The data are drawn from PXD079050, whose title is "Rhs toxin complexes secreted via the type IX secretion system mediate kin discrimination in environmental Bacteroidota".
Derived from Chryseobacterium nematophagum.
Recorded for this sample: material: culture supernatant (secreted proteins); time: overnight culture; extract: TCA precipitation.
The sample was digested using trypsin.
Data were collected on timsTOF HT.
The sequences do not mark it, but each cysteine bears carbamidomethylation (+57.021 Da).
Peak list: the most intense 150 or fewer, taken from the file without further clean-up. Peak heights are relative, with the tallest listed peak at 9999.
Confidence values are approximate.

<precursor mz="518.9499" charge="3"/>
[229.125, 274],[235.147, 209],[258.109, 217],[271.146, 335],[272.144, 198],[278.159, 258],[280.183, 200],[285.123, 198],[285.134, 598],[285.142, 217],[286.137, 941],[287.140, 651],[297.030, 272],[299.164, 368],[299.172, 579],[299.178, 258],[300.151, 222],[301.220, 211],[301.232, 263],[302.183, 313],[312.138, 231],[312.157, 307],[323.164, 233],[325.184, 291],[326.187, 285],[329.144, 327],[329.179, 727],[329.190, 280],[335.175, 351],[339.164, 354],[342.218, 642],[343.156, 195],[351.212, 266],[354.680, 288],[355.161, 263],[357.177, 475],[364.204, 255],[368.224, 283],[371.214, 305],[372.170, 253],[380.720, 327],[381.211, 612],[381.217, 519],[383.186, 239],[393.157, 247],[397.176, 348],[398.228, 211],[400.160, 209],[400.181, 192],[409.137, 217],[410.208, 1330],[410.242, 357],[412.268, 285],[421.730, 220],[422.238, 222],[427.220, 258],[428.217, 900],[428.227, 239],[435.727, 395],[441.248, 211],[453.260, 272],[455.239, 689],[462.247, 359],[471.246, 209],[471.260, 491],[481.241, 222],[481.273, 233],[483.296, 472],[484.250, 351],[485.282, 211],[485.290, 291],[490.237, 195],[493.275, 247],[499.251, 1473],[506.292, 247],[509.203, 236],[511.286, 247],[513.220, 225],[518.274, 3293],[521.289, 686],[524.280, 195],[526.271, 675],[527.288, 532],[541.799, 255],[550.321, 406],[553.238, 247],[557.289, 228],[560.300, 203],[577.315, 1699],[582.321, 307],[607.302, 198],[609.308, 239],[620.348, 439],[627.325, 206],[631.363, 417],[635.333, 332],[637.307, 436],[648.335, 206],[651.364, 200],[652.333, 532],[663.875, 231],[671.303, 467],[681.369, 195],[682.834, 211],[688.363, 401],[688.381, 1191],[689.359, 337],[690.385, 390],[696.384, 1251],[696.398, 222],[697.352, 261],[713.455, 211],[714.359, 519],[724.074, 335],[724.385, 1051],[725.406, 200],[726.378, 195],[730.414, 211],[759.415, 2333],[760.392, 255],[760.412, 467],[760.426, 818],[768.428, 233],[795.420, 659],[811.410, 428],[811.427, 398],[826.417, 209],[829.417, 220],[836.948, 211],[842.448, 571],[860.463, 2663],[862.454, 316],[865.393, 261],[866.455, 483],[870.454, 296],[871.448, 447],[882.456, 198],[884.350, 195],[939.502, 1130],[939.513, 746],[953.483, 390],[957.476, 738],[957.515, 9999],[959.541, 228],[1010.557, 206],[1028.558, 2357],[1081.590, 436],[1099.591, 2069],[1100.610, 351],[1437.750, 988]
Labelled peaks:
ion	m/z
y3	381.211
y5	631.363
y6	688.381
y7	759.415
y8	860.463
y9	957.515
y10	1028.558
y11	1099.591
y14++	663.875
b3	286.137
b4	357.177
b6	527.288
y8-H2O	842.448
y8-H2O++	421.730
y9-H2O	939.502
y10-H2O	1010.557
y11-H2O	1081.590
y15-H2O	1437.750
b4-H2O	339.164
b14-H2O++	652.333
int EGA	258.109
int HF	285.134
int GAVA	299.172
int HFS	372.170
int GLHF	455.239
y7 13C	760.412
y7 13C	760.426
Best match: VEGAVAAPTAGLHFSK
Probability correct: 0.99
Formula: C70H111N19O21 | Backbone bonds with an ion: 11 of 15 | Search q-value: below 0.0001 | Protein match: S-adenosylmethionine:tRNA ribosyltransferase-isomerase (queA, A0A3M7LDS9) | Protein's organism: Chryseobacterium nematophagum | Precursor neutral mass: 1553.828 Da | Order taken from the database: V1-E2, L12-H13, F14-K16